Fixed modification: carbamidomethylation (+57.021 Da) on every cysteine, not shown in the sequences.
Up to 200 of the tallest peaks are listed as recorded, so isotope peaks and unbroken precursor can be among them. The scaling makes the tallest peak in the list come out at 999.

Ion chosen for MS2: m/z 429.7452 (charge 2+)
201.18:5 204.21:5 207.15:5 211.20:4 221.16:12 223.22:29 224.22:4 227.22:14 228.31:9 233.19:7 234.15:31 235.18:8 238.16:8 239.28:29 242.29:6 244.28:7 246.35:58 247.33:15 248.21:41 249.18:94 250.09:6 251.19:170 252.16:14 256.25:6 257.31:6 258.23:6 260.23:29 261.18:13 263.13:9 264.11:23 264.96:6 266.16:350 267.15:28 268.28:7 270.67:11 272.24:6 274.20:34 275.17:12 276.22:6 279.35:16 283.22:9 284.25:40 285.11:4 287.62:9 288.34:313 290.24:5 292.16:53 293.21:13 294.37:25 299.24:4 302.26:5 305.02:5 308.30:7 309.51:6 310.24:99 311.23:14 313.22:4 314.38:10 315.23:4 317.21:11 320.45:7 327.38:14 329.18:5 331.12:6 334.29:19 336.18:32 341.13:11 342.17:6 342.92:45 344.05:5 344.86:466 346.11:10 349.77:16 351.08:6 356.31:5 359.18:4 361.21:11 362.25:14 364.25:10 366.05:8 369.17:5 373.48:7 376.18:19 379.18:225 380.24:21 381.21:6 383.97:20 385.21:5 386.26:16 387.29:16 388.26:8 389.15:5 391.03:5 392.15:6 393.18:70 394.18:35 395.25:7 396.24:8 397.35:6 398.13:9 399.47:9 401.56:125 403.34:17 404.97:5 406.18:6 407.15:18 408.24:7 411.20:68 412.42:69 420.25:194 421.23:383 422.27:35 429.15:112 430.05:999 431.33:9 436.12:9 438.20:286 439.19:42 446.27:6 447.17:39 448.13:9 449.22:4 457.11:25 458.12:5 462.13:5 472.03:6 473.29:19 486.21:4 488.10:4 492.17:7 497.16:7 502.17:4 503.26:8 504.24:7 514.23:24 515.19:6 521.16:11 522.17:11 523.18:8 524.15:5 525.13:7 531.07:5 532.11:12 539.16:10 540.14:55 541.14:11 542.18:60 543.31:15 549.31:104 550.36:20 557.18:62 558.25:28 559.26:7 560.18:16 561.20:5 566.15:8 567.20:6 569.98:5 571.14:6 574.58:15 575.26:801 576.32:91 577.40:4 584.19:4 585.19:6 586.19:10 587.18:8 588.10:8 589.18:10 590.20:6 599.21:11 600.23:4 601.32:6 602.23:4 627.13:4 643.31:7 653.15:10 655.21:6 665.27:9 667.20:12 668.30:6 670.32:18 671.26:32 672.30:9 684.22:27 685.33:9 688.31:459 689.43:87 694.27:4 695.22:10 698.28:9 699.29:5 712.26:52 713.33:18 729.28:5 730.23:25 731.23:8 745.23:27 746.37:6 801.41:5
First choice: GLIHQYK
Match confidence: 99%
Monoisotopic mass: 857.4759 Da
Precursor mass error: -0.1 ppm
Explained intensity: 46%
From protein: Threonine synthase (thrC, P04990)
Residues: 4-10
Labelled peaks: b3-H2O (266.16) | b3 (284.25) | y4 2+ (288.34) | y2-H2O (292.16) | y2 (310.24) | y5 2+ (344.86) | y6 2+ (401.56) | y3-H2O (420.25) | y3 (438.20) | y3 M+1 (439.19) | b5 (549.31) | b5 M+1 (550.36) | y4 (575.26) | y4 M+1 (576.32) | y5-H2O (670.32) | y5 (688.31) | y5 M+1 (689.43) | b6 (712.26) | b6 M+1 (713.33)

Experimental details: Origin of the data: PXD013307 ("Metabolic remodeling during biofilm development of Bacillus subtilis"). The sample was sourced from Bacillus subtilis subsp. subtilis NCIB 3610 = ATCC 6051 = DSM 10. The digest was prepared with trypsin. Fragmentation type: HCD. Expect fragment mass errors of up to 0.5 m/z.